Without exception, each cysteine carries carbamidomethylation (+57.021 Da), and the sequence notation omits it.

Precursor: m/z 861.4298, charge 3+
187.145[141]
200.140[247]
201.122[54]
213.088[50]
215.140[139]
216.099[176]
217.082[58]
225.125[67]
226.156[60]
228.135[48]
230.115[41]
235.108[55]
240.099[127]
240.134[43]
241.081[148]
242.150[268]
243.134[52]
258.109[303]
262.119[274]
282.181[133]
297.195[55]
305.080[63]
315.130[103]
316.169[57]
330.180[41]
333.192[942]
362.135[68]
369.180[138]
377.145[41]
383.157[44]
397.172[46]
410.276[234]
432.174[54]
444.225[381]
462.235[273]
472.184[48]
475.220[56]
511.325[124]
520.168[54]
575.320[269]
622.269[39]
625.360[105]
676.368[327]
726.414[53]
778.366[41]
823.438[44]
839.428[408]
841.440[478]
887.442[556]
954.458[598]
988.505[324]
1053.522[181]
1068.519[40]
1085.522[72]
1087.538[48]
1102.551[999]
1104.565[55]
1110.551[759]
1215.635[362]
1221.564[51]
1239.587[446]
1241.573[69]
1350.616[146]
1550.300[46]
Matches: {"KPALTNTDFNIQEGVDYTLEWK": 0.99}
Chemical formula: C117H176N28O38; Precursor mass error: -1.0 ppm; Share of listed intensity explained: 85%; Bonds covered: 19 of 21; Protein match: Extracellular matrix protein (SMACR_00234, A0A8S9A129); Residues: 18-39; Species: Sordaria macrospora; Order not shown by the fragments: K1-P2, W21-K22
Peak assignments: {"b10": 1102.551, "y2": 333.192, "y9": 1110.551, "y7": 954.458, "b8": 841.440, "y10": 1239.587, "y6": 839.428, "y3-H2O": 444.225, "b11": 1215.635, "y5": 676.368, "b9": 988.505, "internal QE": 258.109, "internal FN": 262.119, "y3": 462.235, "y4": 575.320, "internal IQ": 242.150, "internal NI-CO": 200.140, "b4": 410.276, "y8": 1053.522, "internal TN": 216.099, "y11-NH3": 1350.616, "internal LT-CO": 187.145, "internal LT": 215.140, "internal PAL": 282.181, "internal QE-H2O": 240.099, "b5": 511.325, "b6": 625.360, "internal QEG": 315.130, "b10-NH3": 1085.522, "internal LE-H2O": 225.125, "b2": 226.156, "internal TD": 217.082, "y2-NH3": 316.169, "b3": 297.195, "internal TNTD": 432.174, "b7": 726.414, "internal LE": 243.134, "y10-H2O": 1221.564, "internal NI": 228.135, "b8-H2O": 823.438, "internal QE-CO": 230.115, "internal DFN": 377.145}

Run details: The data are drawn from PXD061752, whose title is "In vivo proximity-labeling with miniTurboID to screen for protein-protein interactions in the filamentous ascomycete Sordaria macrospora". The specimen is from Sordaria macrospora. Mycelium grown 3 days in BMM, biotin pulse; lysis, Strep-Tactin affinity capture of biotinylated proteins, SDS-PAGE, in-gel trypsin digestion, C18 StageTips; nanoLC C18 on Q Exactive HF, data-dependent top10 HCD; MaxQuant LFQ. Sample details: material: mycelium, biotin affinity-enriched proteins; medium: Biomalt maize medium. Proteolysis: trypsin. Instrument: Q Exactive HF. The software merged each recognised isotope cluster into one peak at charge 1.